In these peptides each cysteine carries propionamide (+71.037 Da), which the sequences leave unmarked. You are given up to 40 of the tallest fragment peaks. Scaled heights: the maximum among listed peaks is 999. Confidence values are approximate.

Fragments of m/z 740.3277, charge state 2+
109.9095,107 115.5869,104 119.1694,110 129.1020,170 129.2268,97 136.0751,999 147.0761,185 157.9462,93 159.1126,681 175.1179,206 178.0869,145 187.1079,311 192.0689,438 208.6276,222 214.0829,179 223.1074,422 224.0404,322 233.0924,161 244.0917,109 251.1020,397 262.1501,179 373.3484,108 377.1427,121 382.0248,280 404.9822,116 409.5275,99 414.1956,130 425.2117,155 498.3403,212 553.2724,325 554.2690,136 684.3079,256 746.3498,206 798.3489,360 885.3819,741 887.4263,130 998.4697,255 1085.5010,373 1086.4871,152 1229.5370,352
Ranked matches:
#1 YSGSSLSNMGAYSR - very high
Theoretical neutral mass: 1478.6460 Da; Precursor error: -3.5 ppm; Bond coverage: 10 of 13; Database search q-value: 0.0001; Protein match: Pleckstrin homology-like domain family B member 2 (Phldb2, Q8K1N2); Taxon: Mus musculus; Stretches of unproven order: Y1-S2, G3-S4, G10-A11
Ions assigned:
109.9095,107[none] 115.5869,104[none] 119.1694,110[none] 129.1020,170[none] 129.2268,97[none] 136.0751,999[immonium Y] 147.0761,185[none] 157.9462,93[none] 159.1126,681[none] 175.1179,206[y1] 178.0869,145[none] 187.1079,311[none] 192.0689,438[none] 208.6276,222[none] 214.0829,179[none] 223.1074,422[a2] 224.0404,322[none] 233.0924,161[b2-H2O] 244.0917,109[none] 251.1020,397[b2] 262.1501,179[y2] 373.3484,108[none] 377.1427,121[b4-H2O] 382.0248,280[none] 404.9822,116[none] 409.5275,99[none] 414.1956,130[none] 425.2117,155[y3] 498.3403,212[none] 553.2724,325[y5] 554.2690,136[none] 684.3079,256[y6] 746.3498,206[none] 798.3489,360[y7] 885.3819,741[y8] 887.4263,130[none] 998.4697,255[y9] 1085.5010,373[y10] 1086.4871,152[none] 1229.5370,352[y12]

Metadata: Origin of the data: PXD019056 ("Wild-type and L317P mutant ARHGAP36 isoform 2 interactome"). Material from Mus musculus was analysed. Sample details: strain: NIH-3T3; material: fibroblast cells; treatment: retroviral transduction of ARHGAP36-LAP; time: 24 hours after transduction; medium: DMEM with 10% calf serum; extract: LAP tandem affinity purification (anti-GFP and S-protein beads), on-bead digest. The proteins underwent trypsin digestion.